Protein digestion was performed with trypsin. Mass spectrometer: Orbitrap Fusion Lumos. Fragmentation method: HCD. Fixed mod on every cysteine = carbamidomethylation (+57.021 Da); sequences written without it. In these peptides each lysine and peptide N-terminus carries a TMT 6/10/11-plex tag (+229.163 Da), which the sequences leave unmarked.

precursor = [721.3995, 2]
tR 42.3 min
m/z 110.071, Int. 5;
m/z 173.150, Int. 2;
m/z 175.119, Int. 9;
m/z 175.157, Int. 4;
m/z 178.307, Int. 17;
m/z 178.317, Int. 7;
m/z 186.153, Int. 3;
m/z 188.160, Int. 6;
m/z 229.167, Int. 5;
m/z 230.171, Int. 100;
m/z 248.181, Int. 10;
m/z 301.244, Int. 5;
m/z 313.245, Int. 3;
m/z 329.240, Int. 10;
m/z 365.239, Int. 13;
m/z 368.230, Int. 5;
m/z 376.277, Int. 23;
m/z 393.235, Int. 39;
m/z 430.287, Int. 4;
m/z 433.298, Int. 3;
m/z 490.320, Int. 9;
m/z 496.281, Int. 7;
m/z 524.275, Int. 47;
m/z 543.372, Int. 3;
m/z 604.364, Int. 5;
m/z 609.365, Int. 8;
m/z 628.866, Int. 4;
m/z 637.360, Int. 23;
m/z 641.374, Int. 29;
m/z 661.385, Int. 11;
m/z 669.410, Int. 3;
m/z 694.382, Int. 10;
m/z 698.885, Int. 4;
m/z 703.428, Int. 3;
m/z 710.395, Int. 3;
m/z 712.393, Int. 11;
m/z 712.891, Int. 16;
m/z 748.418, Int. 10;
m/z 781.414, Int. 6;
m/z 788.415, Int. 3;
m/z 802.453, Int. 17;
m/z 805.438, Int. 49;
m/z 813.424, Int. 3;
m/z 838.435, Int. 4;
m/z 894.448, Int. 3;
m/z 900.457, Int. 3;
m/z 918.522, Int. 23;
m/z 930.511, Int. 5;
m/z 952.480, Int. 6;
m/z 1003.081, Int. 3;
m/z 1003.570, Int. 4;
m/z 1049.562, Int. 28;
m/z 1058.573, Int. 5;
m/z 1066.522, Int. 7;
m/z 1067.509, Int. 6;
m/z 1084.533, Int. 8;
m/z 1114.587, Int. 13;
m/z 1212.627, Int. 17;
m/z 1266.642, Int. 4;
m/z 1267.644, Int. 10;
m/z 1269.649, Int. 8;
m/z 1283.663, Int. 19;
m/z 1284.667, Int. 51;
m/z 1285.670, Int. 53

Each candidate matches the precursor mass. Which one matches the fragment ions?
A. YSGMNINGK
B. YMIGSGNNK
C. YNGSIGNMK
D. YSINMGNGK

Pick B, YMIGSGNNK. For the b and y ions, the match counts are 5 for A, 16 for B, 4 for C and 7 for D.

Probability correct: 0.99
Annotated peaks: {"cleaved tag": 230.171, "a1": 365.239, "y1": 376.277, "b1": 393.235, "y2": 490.320, "a2": 496.281, "b2": 524.275, "y3": 604.364, "a3": 609.365, "b3": 637.360, "y4": 661.385, "b4": 694.382, "precursor-H2O++": 712.393, "precursor-NH3++": 712.891, "y5": 748.418, "b5": 781.414, "y6-NH3": 788.415, "y6": 805.438, "b6": 838.435, "y7": 918.522, "b7": 952.480, "y8": 1049.562, "b8": 1066.522}